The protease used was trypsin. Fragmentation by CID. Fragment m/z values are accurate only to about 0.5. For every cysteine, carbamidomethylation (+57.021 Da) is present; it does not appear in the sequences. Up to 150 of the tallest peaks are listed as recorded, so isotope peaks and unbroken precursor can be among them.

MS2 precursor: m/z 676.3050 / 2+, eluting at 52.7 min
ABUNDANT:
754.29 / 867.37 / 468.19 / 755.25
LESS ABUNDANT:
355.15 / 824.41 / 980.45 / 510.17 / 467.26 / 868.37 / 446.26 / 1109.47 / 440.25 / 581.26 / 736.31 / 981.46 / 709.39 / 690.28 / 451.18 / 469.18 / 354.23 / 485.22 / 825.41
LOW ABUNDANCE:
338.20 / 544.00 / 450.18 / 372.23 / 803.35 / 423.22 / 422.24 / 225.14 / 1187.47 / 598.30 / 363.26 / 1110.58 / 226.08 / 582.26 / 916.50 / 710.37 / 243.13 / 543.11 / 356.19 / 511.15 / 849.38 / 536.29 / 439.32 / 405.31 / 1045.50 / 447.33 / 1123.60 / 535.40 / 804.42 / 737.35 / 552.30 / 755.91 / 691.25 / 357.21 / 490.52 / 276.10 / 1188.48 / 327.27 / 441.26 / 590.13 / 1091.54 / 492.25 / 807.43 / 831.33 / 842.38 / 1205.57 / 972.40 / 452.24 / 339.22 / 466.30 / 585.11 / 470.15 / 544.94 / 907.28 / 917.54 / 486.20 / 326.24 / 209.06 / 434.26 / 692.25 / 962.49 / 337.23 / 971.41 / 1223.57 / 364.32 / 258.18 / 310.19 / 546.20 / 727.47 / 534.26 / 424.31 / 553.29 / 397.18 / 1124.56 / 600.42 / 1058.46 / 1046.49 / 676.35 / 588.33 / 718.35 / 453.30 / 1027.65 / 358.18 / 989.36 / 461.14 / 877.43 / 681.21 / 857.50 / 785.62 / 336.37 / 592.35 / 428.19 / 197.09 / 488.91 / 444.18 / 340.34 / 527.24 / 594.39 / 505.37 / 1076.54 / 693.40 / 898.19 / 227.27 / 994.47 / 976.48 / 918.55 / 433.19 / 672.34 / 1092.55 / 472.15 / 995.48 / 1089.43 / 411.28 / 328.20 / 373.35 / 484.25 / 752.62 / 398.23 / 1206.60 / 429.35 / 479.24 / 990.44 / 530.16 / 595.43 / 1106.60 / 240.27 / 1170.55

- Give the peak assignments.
  363.26 y_3 +SEK; 510.17 y_4 +M(ox); 754.29 y_6 +ED; 867.37 y_7 +I; 980.45 y_8 +L; 1109.47 y_9 +E; 243.13 b_2 +QN; 372.23 b_3 +E; 485.22 b_4 +L; 598.30 b_5 +I; 736.31 y_6-H2O; 849.38 y_7-H2O; 225.14 b_2-H2O; 354.23 b_3-H2O; 355.15 b_3-NH3; 467.26 b_4-H2O; 468.19 b_4-NH3; 581.26 b_5-NH3; 709.39 b_6-H2O; 824.41 b_7-H2O; 1187.47 b_10-H2O; 356.19 b_3-NH3 isotope; 364.32 y_3 isotope; 373.35 b_3 isotope; 469.18 b_4-NH3 isotope; 486.20 b_4 isotope; 511.15 y_4 isotope; 582.26 b_5-NH3 isotope; 737.35 y_6-H2O isotope; 755.25 y_6 isotope; 868.37 y_7 isotope; 981.46 y_8 isotope; 1110.58 y_9 isotope

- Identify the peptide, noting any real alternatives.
  QNELIEDM(ox)SEK - very strong